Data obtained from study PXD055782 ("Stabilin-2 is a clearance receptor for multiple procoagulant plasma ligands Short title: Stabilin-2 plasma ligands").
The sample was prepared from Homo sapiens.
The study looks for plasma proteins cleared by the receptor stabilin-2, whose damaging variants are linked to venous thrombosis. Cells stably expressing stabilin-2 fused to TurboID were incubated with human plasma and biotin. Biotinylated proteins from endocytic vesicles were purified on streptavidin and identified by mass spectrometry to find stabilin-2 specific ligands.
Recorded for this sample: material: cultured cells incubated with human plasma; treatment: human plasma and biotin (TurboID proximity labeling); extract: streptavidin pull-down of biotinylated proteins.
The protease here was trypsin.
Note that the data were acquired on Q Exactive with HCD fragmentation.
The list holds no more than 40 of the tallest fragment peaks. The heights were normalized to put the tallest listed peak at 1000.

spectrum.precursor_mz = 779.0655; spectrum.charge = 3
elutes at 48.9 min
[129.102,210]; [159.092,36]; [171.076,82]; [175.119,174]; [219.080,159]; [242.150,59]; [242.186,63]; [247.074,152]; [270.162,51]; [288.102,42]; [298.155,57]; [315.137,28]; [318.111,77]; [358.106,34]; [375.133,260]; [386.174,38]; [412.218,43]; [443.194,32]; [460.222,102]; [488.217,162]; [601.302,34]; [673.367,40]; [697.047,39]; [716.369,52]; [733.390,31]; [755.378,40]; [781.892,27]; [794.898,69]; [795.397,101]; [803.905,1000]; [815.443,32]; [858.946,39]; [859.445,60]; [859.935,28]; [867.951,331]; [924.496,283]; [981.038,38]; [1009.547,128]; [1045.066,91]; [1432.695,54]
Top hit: DMAGLLKPTAC(+57.02)TMLVSSLRDR
Estimated probability: 90%
Modified residues: carbamidomethylation on C11
Theoretical neutral mass: 2334.1858 Da
Precursor mass error: -4.8 ppm
Cleavages seen: 9 of 20
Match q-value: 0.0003
Stretches of unproven order: D1-M2, T9-V15, S16-D20
Ions assigned: y1 at 175.119, a2 at 219.080, internal AGL at 242.150, internal LK at 242.186, b2 at 247.074, b3 at 318.111, b4 at 375.133, a5 at 460.222, b5 at 488.217, b6 at 601.302, y18+++ at 673.367, y19+++ at 697.047, y6-NH3 at 716.369, y6 at 733.390, y13++ at 755.378, y14-H2O++ at 794.898, y14-NH3++ at 795.397, y14++ at 803.905, y7-NH3 at 815.443, y15-H2O++ at 858.946, y15-NH3++ at 859.445, y15++ at 867.951, y16++ at 924.496, y17++ at 981.038, y18++ at 1009.547, y19++ at 1045.066